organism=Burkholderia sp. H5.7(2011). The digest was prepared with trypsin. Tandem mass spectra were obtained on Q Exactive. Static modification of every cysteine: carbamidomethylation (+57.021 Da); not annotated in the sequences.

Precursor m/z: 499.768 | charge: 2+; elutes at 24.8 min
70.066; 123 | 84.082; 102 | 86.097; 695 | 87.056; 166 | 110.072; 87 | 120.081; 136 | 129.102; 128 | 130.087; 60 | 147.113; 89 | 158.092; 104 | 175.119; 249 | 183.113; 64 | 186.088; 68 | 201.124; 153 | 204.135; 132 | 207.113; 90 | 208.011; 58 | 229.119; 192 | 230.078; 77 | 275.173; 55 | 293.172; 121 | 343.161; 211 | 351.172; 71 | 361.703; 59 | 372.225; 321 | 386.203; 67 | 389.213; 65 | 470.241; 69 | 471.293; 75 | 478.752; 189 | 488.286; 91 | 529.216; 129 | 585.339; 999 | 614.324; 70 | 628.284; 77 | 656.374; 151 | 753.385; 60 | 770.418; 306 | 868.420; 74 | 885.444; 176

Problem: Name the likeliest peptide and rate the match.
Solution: LDNAPVVDR
Confidence in the match: 99%

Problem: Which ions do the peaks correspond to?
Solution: y5 (585.339), L/I immonium (86.097), y7 (770.418), y1 (175.119), b3 (343.161), b2 (229.119), y8 (885.444), N immonium (87.056), a2 (201.124), y6 (656.374), P immonium (70.066), y5++ (293.172), y1-NH3 (158.092), y4 (488.286), int. DN (230.078), y8-NH3 (868.420), int. NA (186.088), y3 (389.213), y7-NH3 (753.385)